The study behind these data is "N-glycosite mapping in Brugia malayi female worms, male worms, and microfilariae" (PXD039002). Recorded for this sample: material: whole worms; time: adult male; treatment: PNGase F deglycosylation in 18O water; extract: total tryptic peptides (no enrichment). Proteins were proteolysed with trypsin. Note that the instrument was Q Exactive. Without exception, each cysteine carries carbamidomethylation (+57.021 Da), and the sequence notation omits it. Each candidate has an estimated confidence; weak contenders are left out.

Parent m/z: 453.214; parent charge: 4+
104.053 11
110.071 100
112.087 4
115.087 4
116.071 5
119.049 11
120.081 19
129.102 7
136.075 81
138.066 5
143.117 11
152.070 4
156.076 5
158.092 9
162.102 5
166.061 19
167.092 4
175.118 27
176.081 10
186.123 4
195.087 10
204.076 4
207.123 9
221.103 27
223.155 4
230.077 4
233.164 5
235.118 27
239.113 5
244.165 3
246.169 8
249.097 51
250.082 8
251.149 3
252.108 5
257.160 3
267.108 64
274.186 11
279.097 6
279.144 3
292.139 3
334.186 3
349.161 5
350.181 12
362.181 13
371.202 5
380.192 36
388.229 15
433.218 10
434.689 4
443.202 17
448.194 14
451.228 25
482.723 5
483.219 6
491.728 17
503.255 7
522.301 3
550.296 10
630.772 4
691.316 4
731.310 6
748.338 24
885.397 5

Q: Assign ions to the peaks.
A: 175.118 (y1), 274.186 (y2), 388.229 (y3), 503.255 (y4), 691.316 (y6), 748.338 (y7), 885.397 (y8), 443.202 (y8++), 491.728 (y9++), 630.772 (y11++), 267.108 (b2), 380.192 (b3), 451.228 (b4), 550.296 (b5), 158.092 (y1-NH3), 257.160 (y2-NH3), 371.202 (y3-NH3), 731.310 (y7-NH3), 434.689 (y8-NH3++), 482.723 (y9-H2O++), 483.219 (y9-NH3++), 249.097 (b2-H2O), 362.181 (b3-H2O), 433.218 (b4-H2O), 239.113 (a2), 522.301 (a5), 167.092 (HG-CO internal), 195.087 (HG internal), 207.123 (PH-CO internal), 223.155 (HI-CO internal), 230.077 (DN internal), 235.118 (PH internal), 251.149 (HI internal), 252.108 (HGG internal), 279.097 (YD internal), 292.139 (PHG internal), 349.161 (PHGG internal), 104.053 (immonium M), 110.071 (immonium H), 112.087 (immonium R-NH3), 136.075 (immonium Y)

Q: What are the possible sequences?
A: EHIAVYDPHGGMDNVR, 99%